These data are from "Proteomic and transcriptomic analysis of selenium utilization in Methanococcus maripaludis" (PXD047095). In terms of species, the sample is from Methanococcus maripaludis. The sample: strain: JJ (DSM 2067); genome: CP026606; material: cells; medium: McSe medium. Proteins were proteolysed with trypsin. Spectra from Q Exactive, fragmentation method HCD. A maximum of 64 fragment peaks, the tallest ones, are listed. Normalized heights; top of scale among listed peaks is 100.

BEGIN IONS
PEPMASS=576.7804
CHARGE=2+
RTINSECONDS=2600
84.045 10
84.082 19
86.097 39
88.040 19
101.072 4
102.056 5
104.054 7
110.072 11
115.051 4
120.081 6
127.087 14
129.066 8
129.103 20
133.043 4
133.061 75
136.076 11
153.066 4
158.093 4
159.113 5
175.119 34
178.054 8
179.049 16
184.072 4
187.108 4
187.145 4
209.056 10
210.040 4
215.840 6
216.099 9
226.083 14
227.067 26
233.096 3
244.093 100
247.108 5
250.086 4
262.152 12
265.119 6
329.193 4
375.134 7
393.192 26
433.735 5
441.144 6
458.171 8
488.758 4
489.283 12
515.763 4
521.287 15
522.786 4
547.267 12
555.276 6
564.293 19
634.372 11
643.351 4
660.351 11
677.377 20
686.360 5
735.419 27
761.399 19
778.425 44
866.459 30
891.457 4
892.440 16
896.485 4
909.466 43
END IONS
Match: DQMTLK[+43.0058]MSR (fairly high)
Modifications: carbamylation on K6 | Chemical formula: C45H81N15O16S2 | Explained intensity: 56% | Cleavages seen: 7 of 8 | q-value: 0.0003 | Source protein: Large ribosomal subunit protein uL10 (rpl10, Q6M0L1) | Location: 53-61 | Organism: Methanococcus maripaludis | Residues the ladder does not order: D1-Q2
Labelled peaks:
mz,ion
84.045,imm. Q-NH3
86.097,imm. L/I
88.040,a(1)
101.072,imm. Q
104.054,imm. M
158.093,y(1)-NH3
175.119,y(1)
216.099,a(2)
226.083,b(2)-H2O
227.067,b(2)-NH3
233.096,int. MT
244.093,b(2)
262.152,y(2)
375.134,b(3)
393.192,y(3)
458.171,b(4)-H2O
547.267,y(4)-NH3
564.293,y(4)
660.351,y(5)-NH3
677.377,y(5)
761.399,y(6)-NH3
778.425,y(6)
891.457,y(7)-H2O
892.440,y(7)-NH3
909.466,y(7)